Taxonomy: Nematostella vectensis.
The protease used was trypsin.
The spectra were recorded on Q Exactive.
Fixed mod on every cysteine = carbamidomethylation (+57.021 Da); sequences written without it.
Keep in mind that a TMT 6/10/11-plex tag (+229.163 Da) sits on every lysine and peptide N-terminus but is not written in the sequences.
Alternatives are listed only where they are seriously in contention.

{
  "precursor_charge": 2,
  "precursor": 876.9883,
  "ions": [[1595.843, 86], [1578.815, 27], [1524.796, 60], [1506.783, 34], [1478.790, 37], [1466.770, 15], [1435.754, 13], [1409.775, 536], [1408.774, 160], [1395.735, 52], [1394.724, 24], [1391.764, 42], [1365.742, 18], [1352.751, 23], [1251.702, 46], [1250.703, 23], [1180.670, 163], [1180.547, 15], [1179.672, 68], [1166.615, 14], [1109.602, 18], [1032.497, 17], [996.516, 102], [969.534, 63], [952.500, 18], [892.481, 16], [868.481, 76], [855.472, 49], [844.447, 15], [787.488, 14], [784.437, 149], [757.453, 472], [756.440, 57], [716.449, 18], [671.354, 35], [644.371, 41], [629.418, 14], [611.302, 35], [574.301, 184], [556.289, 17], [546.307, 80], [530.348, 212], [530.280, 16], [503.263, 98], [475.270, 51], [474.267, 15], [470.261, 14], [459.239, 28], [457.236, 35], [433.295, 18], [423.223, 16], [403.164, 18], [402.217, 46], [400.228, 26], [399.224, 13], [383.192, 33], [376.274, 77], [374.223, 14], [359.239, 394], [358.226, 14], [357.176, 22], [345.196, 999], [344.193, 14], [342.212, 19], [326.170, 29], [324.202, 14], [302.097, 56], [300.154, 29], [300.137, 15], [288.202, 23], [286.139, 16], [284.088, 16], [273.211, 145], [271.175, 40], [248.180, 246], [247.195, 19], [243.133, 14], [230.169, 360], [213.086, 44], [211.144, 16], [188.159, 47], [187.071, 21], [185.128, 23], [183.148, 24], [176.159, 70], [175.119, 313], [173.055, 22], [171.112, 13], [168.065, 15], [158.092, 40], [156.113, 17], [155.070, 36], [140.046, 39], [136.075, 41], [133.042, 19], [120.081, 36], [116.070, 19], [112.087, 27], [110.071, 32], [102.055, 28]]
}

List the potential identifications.
#1 N(deam)GTAPLPDLGIDAIR - 0.99

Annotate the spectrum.
175.119 [y1], 288.202 [y2], 359.239 [y3], 474.267 [y4], 644.371 [y6], 757.453 [y7], 969.534 [y9], 1179.672 [y11], 1250.703 [y12], 1408.774 [y14], 345.196 [b1], 402.217 [b2], 503.263 [b3], 574.301 [b4], 671.354 [b5], 784.437 [b6], 996.516 [b8], 1109.602 [b9], 1166.615 [b10], 1394.724 [b12], 158.092 [y1-17], 271.175 [y2-17], 342.212 [y3-17], 457.236 [y4-17], 952.500 [y9-17], 556.289 [b4-18], 374.223 [a2], 475.270 [a3], 546.307 [a4], 756.440 [a6], 171.112 [LG internal], 183.148 [PL-28 internal], 185.128 [AI internal], 187.071 [DA internal], 211.144 [PL internal], 213.086 [PD internal], 286.139 [DLG internal], 300.154 [IDA internal], 326.170 [LPD internal], 357.176 [GIDA internal], 383.192 [PDLG internal], 399.224 [DLGI internal], 423.223 [PLPD internal], 611.302 [PDLGID internal], 112.087 [imm(R-17)], 230.169 [tag ion]

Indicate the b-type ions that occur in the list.
b1, b2, b3, b4, b5, b6, b8, b9, b10 and b12.

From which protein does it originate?
Laminin subunit gamma-1 (NEMVEDRAFT_v1g119462, A7SIF3), residues 1253 to 1267.

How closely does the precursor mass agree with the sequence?
The theoretical m/z is 876.9883, which gives an error of 0.0 ppm.